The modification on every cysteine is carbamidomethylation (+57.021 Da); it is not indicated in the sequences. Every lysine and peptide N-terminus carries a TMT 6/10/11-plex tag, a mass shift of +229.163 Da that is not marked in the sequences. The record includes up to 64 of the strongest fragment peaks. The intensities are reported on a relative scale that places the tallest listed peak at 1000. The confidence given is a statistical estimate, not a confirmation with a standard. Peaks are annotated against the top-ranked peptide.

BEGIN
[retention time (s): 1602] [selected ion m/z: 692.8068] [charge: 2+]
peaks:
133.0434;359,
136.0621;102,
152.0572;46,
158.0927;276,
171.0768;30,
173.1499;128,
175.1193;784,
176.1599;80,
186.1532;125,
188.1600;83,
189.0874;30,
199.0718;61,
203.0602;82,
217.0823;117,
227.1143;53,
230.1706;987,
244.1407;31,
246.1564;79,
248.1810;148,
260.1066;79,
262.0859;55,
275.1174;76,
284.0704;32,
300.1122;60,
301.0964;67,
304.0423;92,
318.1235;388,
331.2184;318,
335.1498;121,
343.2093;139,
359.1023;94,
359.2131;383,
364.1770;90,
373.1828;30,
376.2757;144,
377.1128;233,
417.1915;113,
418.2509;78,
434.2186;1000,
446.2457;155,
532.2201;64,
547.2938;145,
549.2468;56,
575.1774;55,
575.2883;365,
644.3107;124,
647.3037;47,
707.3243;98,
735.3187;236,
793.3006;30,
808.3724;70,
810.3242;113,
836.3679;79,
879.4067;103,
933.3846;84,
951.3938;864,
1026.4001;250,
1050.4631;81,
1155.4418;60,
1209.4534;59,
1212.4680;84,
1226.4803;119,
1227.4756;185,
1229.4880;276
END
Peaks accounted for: 133.0434 immonium C(cam), 158.0927 y1-NH3, 175.1193 y1, 189.0874 internal SE-CO, 199.0718 internal SE-H2O, 217.0823 internal SE, 230.1706 intact tag, 260.1066 internal VC, 262.0859 internal CT, 318.1235 y2-NH3, 331.2184 a1, 335.1498 y2, 359.1023 internal SEC-H2O, 359.2131 b1, 377.1128 internal SEC, 417.1915 y3-NH3, 418.2509 a2, 434.2186 y3, 446.2457 b2, 532.2201 y4-NH3, 547.2938 a3, 549.2468 y4, 575.2883 b3, 707.3243 a4, 735.3187 b4, 793.3006 y6-NH3, 808.3724 a5, 810.3242 y6, 836.3679 b5, 933.3846 b6-H2O, 951.3938 b6, 1026.4001 y8, 1050.4631 b7
Leading candidate: ESECTDVCR
Match confidence: 99%
Not ruled out: nothing close
Mods: only the fixed ones | Chemical formula: C50[13C]4H90N15[15N]O22S2 | Monoisotopic mass: 1383.5962 Da | Observed mass: 1383.599 Da | Stretches of unproven order: none

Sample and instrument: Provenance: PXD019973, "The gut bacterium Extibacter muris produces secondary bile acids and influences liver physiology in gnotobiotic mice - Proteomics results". Organism(s): Mus musculus. Conditions of this sample: material: liver. The digesting enzyme was trypsin. These spectra were measured on Q Exactive HF.